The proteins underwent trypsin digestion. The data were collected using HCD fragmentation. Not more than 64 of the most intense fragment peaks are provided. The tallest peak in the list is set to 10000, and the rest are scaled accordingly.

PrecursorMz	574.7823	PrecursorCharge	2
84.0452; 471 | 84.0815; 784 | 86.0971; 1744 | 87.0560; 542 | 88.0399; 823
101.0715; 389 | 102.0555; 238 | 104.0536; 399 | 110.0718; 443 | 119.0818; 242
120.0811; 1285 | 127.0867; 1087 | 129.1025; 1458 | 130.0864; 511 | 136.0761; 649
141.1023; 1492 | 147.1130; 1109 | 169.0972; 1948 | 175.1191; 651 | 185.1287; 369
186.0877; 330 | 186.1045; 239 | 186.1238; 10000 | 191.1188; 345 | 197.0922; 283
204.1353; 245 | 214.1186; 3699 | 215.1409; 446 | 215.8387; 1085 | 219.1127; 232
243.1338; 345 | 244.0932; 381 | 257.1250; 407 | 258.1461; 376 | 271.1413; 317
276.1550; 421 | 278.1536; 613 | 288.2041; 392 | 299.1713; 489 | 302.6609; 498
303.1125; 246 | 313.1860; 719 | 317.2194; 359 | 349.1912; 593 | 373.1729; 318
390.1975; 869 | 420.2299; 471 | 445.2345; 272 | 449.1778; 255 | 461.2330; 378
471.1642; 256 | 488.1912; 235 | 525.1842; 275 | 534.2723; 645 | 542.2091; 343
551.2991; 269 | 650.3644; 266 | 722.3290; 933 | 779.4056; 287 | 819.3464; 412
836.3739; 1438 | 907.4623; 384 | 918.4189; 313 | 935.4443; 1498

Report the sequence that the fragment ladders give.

The precursor m/z of 574.7823 at charge 2+ translates to a neutral mass of 1147.550 Da.

Stepping through the y ions from the C-terminus, beginning from water plus a proton (19.018):
y1 147.1130: +128.0952 = K
y2 278.1536: +131.0406 = M
y3 349.1912: +71.0376 = A
y4 420.2299: +71.0387 = A
y5 534.2723: +114.0424 = N
y7 722.3290: +188.0567 = perhaps G + M (order unknown)
y8 836.3739: +114.0449 = N
y9 935.4443: +99.0704 = V
Gap from the last y ion to MH+: 213.11 = perhaps G + R, or N + V (order unknown)

Take a proton (1.007) as the start and read the b series from the N-terminus:
b2 214.1186: +213.1113 = perhaps G + R, or N + V (order unknown)
b3 313.1860: +99.0674 = V

Putting the steps together: {213.1113}VN{188.0567}NAAMK. This is not a full sequence.

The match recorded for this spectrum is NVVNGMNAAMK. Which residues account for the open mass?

Gap 213.1113 -> NV (213.111)
Gap 188.0567 -> GM (188.062)
The peptide's calculated mass is 1147.548 Da.

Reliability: 0.99
Fragment assignments: y1 147.1130, y2 278.1536, y3 349.1912, y4 420.2299, y5 534.2723, y7 722.3290, y8 836.3739, y9 935.4443, b2 214.1186, b3 313.1860, y1-H2O 129.1025, y1-NH3 130.0864, y8-NH3 819.3464, y9-NH3 918.4189, b2-NH3 197.0922, a1 87.0560, a2 186.1238, int NA 186.0877, int NAA 257.1250, int VNG 271.1413, int NGM 303.1125, imm. K-NH3 84.0815, imm. M 104.0536